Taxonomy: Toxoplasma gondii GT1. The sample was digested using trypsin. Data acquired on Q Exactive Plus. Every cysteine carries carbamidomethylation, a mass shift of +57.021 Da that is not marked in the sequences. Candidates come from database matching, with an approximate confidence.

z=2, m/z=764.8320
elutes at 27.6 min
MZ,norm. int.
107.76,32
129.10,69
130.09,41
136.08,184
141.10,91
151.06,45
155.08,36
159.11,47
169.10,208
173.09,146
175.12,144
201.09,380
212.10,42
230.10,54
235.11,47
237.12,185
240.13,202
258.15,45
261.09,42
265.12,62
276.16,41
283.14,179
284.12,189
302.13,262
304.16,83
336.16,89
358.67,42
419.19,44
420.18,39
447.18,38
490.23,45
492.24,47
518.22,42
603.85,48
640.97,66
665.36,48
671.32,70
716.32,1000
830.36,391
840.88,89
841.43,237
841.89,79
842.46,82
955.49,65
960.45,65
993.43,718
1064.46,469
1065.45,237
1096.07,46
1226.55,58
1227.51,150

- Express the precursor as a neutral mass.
  It is 1527.649 Da, since (m/z − 1.00728) × 2 gives that value.

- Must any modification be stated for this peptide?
  The answer is no.

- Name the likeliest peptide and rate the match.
  AETYAYNPGEEER - confident, 99%

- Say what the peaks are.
  * 716.32 = y6
* 993.43 = y8
* 1064.46 = y9
* 830.36 = y7
* 201.09 = b2
* 302.13 = b3
* 284.12 = b3-H2O
* 237.12 = int TY-CO
* 136.08 = Imm-Y
* 1227.51 = y10
* 173.09 = a2
* 175.12 = y1
* 336.16 = int TYA
* 304.16 = y2
* 265.12 = int TY
* 235.11 = int YA
* 212.10 = int NP
* 518.22 = b5-H2O
* 358.67 = y6 2+
* 447.18 = b4-H2O
* 155.08 = int PG

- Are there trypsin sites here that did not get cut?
  No.

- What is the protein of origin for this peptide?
  AMP-binding enzyme (TGGT1_224890, S7UW69), residues 764 to 776.

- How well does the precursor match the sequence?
  Since the calculated m/z is 764.8312, the error works out to +1.1 ppm.

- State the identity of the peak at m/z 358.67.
  Peak at m/z 358.67, assigned y6 2+: the last 6 residues (PGEEER), charge 2+.